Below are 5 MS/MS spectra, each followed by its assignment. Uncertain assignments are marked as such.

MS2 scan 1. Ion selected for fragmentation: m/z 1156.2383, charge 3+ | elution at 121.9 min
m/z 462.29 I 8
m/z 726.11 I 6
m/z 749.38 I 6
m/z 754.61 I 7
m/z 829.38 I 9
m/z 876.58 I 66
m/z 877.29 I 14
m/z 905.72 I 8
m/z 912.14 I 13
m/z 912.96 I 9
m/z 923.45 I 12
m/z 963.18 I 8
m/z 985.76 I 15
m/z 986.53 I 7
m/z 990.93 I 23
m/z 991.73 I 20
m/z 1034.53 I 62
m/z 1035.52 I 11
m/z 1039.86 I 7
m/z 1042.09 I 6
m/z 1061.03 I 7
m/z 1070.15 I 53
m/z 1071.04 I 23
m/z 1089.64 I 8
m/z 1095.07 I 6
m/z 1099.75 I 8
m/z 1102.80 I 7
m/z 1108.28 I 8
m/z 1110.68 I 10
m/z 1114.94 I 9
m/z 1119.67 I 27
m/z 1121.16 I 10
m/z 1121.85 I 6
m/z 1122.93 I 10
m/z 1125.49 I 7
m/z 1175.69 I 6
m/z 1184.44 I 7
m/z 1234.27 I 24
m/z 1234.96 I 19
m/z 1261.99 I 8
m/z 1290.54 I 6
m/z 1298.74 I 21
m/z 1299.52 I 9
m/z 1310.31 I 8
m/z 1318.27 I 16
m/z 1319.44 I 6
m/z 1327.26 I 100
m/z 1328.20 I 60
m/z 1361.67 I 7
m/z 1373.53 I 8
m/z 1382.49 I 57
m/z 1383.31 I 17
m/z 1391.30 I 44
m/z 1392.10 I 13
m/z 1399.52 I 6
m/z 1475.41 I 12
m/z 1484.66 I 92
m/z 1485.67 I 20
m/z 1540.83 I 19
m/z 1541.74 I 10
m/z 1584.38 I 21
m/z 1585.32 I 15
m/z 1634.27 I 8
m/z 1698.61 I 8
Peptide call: VTVSLWQGETQVASGTAPFGGEIIDERGGYADR
Estimated confidence: 99%
What each peak is:
- 462.29: y(8)^2+
- 726.11: y(13)^2+
- 754.61: y(14)^2+
- 876.58: y(16)^2+
- 912.14: y(17)^2+
- 923.45: y(8)
- 990.93: y(19)^2+
- 1034.53: y(20)^2+
- 1061.03: y(21)-H2O^2+
- 1070.15: y(21)^2+
- 1089.64: y(31)^3+
- 1110.68: y(22)-H2O^2+
- 1119.67: y(22)^2+
- 1234.27: y(24)^2+
- 1298.74: y(25)^2+
- 1318.27: y(26)-H2O^2+
- 1327.26: y(26)^2+
- 1391.30: y(27)^2+
- 1399.52: b(13)
- 1475.41: y(28)-H2O^2+
- 1484.66: y(28)^2+
- 1540.83: y(29)^2+
- 1584.38: y(30)^2+
- 1634.27: y(31)^2+

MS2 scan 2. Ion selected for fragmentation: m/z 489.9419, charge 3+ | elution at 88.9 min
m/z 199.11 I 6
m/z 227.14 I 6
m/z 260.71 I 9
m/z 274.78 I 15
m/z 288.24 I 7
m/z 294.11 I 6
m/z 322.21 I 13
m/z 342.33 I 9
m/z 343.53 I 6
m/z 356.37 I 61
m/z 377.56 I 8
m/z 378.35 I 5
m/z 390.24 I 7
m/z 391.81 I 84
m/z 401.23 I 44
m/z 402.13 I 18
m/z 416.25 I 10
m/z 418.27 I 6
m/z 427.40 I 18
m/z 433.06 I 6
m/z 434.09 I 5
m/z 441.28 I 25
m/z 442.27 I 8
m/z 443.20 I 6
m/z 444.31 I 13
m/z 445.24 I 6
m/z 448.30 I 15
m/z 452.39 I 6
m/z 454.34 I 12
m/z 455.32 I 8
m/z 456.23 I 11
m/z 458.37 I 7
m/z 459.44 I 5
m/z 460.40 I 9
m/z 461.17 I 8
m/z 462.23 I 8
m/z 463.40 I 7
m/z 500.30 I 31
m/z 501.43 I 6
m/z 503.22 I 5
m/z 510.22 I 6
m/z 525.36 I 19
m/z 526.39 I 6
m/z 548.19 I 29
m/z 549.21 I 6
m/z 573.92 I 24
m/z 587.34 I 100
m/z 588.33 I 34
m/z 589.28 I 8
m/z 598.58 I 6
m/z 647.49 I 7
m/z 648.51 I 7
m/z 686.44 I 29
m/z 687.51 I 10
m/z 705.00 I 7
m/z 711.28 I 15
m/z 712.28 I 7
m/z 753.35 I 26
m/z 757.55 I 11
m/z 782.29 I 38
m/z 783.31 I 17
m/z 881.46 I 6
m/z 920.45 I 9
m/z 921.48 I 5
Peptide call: IPGWQAEVGKLNR
Estimated confidence: 90%
What each peak is:
- 391.81: b(7)^2+
- 401.23: y(10)^3+
- 441.28: b(8)^2+
- 454.34: b(4)
- 587.34: y(5)
- 588.33: y(5) isotope
- 647.49: b(12)^2+
- 686.44: y(6)
- 687.51: y(6) isotope
- 782.29: b(7)
- 783.31: b(7) isotope
- 881.46: b(8)
- 920.45: b(9)-H2O

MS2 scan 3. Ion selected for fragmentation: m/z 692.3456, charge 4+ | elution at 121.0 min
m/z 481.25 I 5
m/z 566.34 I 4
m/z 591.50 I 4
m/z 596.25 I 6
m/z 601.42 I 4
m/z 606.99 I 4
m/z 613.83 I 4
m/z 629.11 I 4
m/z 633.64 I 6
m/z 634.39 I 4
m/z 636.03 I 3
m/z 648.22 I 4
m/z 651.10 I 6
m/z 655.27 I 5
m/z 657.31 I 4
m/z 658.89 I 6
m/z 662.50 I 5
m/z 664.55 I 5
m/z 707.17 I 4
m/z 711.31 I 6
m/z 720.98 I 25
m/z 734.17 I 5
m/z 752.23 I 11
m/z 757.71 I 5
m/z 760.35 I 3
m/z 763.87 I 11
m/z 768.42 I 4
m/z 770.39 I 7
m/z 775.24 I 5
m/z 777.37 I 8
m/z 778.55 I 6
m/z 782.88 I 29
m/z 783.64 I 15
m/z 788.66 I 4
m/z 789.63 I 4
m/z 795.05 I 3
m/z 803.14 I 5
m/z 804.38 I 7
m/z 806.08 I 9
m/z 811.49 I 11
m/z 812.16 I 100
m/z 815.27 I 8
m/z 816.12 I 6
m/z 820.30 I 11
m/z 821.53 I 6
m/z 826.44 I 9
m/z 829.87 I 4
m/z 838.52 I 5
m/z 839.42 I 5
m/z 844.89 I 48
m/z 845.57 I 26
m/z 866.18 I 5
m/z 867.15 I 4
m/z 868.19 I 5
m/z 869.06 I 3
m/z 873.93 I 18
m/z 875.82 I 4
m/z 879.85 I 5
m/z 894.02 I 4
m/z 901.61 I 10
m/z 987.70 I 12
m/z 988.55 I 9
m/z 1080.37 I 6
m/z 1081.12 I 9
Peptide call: FSVSGEGEGDATYGKLTLKFIC[Carbamidomethyl]TTGK
Estimated confidence: 99%
What each peak is:
- 566.34: y(5)
- 720.98: y(20)^3+
- 763.87: y(21)^3+
- 782.88: y(22)^3+
- 812.16: y(23)^3+
- 826.44: y(7)
- 844.89: y(24)^3+
- 873.93: y(25)^3+
- 901.61: y(16)^2+
- 987.70: y(18)^2+

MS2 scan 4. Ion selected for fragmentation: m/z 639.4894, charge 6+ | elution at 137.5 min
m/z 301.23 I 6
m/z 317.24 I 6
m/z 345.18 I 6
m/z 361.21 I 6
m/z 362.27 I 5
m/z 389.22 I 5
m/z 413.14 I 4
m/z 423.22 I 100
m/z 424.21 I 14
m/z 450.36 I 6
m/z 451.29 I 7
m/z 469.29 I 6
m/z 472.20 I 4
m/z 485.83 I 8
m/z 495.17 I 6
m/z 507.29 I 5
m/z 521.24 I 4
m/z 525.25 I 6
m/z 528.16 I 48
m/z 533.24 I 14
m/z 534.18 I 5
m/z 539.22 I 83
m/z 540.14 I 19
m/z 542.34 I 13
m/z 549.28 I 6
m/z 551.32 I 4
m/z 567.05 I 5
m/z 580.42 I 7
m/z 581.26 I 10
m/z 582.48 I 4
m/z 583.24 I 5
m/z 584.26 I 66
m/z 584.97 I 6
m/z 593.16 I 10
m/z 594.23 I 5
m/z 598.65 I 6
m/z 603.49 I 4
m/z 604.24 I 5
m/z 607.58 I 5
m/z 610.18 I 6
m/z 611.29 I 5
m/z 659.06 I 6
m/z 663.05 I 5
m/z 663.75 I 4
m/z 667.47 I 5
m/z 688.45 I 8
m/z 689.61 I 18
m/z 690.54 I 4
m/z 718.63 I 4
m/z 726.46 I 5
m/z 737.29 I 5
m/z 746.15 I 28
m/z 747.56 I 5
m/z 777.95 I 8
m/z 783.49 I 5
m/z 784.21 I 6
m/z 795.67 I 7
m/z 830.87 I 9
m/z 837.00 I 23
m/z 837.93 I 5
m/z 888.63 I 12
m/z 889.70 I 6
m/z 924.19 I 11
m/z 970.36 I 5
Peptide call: AAGHYQAEAALLQC[Carbamidomethyl]TADTLADAVLITTAHAWQHQGK
Estimated confidence: 90%
What each peak is:
- 469.29: y(4)
- 485.83: b(10)^2+
- 542.34: b(11)^2+
- 689.61: y(12)^2+
- 746.15: y(13)^2+
- 830.87: y(15)^2+ or y(23)-H2O^3+
- 837.00: y(23)^3+
- 888.63: y(16)^2+
- 924.19: y(17)^2+
- 970.36: b(10)

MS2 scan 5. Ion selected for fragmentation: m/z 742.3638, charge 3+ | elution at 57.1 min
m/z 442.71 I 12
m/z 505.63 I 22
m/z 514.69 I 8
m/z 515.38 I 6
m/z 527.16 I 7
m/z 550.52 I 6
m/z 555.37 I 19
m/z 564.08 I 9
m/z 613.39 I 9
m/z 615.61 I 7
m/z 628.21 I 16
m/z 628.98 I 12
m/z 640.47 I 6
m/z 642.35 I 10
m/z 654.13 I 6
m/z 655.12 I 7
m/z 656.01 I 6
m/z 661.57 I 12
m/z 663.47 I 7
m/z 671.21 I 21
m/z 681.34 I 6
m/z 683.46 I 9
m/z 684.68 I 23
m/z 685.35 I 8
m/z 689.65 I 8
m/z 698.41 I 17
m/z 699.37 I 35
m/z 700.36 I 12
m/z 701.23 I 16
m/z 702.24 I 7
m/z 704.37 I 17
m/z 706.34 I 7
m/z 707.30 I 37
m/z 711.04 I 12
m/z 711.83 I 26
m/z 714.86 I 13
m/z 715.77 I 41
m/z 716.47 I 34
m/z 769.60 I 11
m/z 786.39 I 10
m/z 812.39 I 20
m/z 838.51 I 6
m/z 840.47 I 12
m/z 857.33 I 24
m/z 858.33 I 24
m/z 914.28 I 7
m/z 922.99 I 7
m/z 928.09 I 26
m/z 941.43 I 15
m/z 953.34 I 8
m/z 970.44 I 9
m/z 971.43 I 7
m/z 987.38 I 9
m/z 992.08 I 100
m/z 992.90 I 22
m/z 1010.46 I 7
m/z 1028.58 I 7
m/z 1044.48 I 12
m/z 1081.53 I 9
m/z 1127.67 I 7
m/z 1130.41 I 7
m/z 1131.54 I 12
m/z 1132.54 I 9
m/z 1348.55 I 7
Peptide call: C[Carbamidomethyl]PRGSGTTPSPVSGDRVGGAPGR
Estimated confidence: 70%
What each peak is:
- 442.71: y(9)^2+
- 514.69: y(11)^2+
- 555.37: y(12)-H2O^2+
- 613.39: y(7)
- 671.21: b(14)^2+
- 698.41: b(7)-H2O
- 699.37: b(7)-NH3
- 700.36: b(7)-NH3 isotope
- 716.47: b(7)
- 769.60: y(8)
- 914.28: b(9)
- 941.43: y(10)
- 1028.58: y(11)
- 1127.67: y(12)

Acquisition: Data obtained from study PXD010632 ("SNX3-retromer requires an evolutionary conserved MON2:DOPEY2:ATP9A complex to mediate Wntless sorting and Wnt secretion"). This sample is of Homo sapiens origin. The sample: strain: RPE-1; material: cell lysate; extract: GFP nanotrap immunoprecipitation; silac channels: GFP (light), GFP-SNX3 (medium), GFP-SNX12 (heavy). The peptides come from proteins digested with trypsin. Spectra were acquired by CID fragmentation; the instrument was LTQ Orbitrap Velos. Fragment m/z values are accurate only to about 0.5.